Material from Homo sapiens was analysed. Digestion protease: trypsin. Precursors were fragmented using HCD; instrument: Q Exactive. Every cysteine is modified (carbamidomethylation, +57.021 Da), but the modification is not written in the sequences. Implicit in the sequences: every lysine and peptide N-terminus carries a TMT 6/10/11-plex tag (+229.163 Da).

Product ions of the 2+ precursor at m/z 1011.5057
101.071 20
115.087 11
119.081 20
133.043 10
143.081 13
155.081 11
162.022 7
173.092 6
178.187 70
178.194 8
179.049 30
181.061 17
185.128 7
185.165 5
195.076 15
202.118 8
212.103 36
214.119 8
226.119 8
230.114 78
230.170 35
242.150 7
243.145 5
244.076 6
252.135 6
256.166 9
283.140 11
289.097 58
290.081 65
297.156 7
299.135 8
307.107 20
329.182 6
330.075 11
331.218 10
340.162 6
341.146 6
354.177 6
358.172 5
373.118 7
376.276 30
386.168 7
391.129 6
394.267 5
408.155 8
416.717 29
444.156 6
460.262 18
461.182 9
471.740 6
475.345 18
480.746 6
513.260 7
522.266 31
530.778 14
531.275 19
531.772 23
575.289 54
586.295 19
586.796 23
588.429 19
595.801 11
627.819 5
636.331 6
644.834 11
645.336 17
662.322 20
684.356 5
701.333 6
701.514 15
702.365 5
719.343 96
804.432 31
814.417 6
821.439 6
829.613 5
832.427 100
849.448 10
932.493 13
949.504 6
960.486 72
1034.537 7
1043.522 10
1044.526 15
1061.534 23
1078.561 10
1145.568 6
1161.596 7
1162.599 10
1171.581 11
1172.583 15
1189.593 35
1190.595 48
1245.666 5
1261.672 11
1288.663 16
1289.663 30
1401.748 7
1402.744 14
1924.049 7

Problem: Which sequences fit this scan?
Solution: TEDSGLQTQVIAAATQC 99%

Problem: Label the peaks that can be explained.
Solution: {"b6": 832.427, "b5": 719.343, "b7": 960.486, "y2-NH3": 290.081, "y2-H2O": 289.097, "b3": 575.289, "y11": 1190.595, "whole tag": 230.170, "b9": 1189.593, "a6": 804.432, "y1": 179.049, "b8": 1061.534, "y2": 307.107, "b4": 662.322, "immonium Q": 101.071, "b2": 460.262, "b10": 1288.663, "y10-H2O": 1044.526, "b9-H2O isotope": 1172.583, "a7": 932.493, "b9-H2O": 1171.581, "b8-H2O": 1043.522, "b1": 331.218, "immonium C(cam)": 133.043, "a9 isotope": 1162.599, "IAA internal": 256.166, "y4-H2O": 461.182, "y3": 408.155, "AAA internal": 214.119, "b11": 1401.748, "a9": 1161.596, "y3-NH3": 391.129, "QTQ-H2O internal": 340.162, "b5-H2O": 701.333, "b6-H2O": 814.417, "TQV internal": 329.182, "QTQ internal": 358.172}

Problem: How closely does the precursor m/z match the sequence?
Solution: The m/z calculates to 1011.5042, so the error is +1.5 ppm.

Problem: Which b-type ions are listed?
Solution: b1, b2, b3, b4, b5, b6, b7, b8, b9, b10 and b11.